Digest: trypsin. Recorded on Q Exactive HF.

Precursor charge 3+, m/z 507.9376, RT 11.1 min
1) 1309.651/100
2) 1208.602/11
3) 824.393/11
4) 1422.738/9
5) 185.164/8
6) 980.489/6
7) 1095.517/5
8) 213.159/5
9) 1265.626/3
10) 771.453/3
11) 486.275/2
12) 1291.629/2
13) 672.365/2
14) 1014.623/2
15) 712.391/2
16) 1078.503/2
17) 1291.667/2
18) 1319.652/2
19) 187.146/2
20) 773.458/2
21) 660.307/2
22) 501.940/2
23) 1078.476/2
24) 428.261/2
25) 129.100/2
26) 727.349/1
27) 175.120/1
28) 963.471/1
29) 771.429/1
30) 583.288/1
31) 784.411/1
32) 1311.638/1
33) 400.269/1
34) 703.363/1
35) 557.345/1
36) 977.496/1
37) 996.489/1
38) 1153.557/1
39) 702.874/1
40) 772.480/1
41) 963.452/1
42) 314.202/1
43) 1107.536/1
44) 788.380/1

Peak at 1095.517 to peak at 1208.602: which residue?
A residue mass of 113.084, that of leucine or isoleucine (L/I), matches the observed gap of 113.085.

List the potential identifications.
VITLDRPGSGYSTR (confidence 0.98)

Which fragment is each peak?
175.120 y1 | 185.164 a2 | 213.159 b2 | 314.202 b3 | 501.940 precursor-H2O³⁺ | 583.288 y5 | 702.874 y13-H2O²⁺ | 703.363 y13-NH3²⁺ | 727.349 y7 | 824.393 y8 | 963.471 y9-NH3 | 980.489 y9 | 1078.503 y10-NH3 | 1095.517 y10 | 1208.602 y11 | 1291.629 y12-H2O | 1309.651 y12 | 1422.738 y13

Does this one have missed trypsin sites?
No.